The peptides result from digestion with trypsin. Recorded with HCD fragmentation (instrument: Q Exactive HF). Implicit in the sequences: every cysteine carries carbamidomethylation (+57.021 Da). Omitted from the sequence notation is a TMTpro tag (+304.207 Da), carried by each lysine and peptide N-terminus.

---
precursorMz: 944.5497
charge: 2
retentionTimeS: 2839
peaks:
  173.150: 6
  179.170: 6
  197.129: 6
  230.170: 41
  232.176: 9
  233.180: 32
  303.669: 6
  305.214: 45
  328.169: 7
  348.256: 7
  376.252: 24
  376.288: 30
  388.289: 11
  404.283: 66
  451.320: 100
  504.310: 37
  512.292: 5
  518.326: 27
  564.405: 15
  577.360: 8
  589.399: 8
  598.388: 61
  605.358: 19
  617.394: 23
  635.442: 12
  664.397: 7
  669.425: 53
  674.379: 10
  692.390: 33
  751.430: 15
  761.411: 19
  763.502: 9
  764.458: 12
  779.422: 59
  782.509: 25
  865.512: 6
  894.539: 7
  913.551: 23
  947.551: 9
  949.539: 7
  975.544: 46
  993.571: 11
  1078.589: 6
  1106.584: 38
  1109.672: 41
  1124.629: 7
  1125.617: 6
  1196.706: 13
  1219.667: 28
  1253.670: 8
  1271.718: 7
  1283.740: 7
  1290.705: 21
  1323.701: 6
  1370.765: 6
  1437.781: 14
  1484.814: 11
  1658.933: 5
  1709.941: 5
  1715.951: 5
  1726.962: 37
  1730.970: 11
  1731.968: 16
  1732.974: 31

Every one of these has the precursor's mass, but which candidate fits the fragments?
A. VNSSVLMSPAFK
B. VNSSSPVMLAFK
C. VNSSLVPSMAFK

Option: B; peptide: VNSSSPVMLAFK. b and y ions matched: 14 for A, 20 for B and 14 for C.

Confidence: secure, 99%
Annotation:
* 451.320 = y1
* 404.283 = b1
* 598.388 = y2
* 779.422 = b5
* 669.425 = y3
* 975.544 = b7
* 305.214 = cleaved tag
* 1109.672 = y7
* 1106.584 = b8
* 692.390 = b4
* 376.288 = a1
* 1219.667 = b9
* 518.326 = b2
* 782.509 = y4
* 913.551 = y5
* 1290.705 = b10
* 605.358 = b3
* 761.411 = b5-H2O
* 751.430 = a5
* 1437.781 = b11
* 1196.706 = y8
* 1484.814 = y11
* 674.379 = b4-H2O
* 947.551 = a7
* 577.360 = a3
* 664.397 = a4
* 1283.740 = y9
* 328.169 = internal PVM
* 1078.589 = a8
* 197.129 = internal PV
* 1370.765 = y10
* 512.292 = internal PVMLA